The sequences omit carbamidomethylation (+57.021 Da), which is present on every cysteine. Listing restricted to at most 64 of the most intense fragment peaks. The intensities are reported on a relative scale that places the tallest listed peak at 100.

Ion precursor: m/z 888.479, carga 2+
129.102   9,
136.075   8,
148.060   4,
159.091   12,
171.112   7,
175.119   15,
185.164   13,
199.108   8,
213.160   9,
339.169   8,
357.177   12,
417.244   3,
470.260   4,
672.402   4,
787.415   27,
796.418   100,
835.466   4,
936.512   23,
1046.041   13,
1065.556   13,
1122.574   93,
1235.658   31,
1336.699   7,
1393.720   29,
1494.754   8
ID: LAPTGTLGETYAALLER
Match confidence: 0.99
Chemical formula: C79H130N20O26
Calculated monoisotopic mass: 1774.9465 Da
Matched intensity: 84%
Bonds covered: 11 of 16
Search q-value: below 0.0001
Measured neutral mass: 1774.943 Da
Order not shown by the fragments: L1-A2, P3-T4, A12-L14, L15-E16
Labelled peaks:
m/z 175.119: y1
m/z 417.244: y3
m/z 672.402: y6
m/z 835.466: y7
m/z 936.512: y8
m/z 1065.556: y9
m/z 1122.574: y10
m/z 1235.658: y11
m/z 1336.699: y12
m/z 1393.720: y13
m/z 796.418: y15 2+
m/z 787.415: y15-H2O 2+
m/z 171.112: internal-LG
m/z 199.108: internal-PT
m/z 357.177: internal-PTGT
m/z 470.260: internal-PTGTL
m/z 136.075: imm(Y)

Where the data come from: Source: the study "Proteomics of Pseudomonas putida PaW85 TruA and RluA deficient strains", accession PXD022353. The biological material was derived from Pseudomonas putida KT2440. Experimental condition: strain: PaW85 (KT2440 isogenic); material: whole cells; genotype: rluA deletion; medium: M9 glucose + casamino acids; time: mid-log phase. The protein sample was treated with trypsin for digestion. Spectrometer: LTQ Orbitrap XL.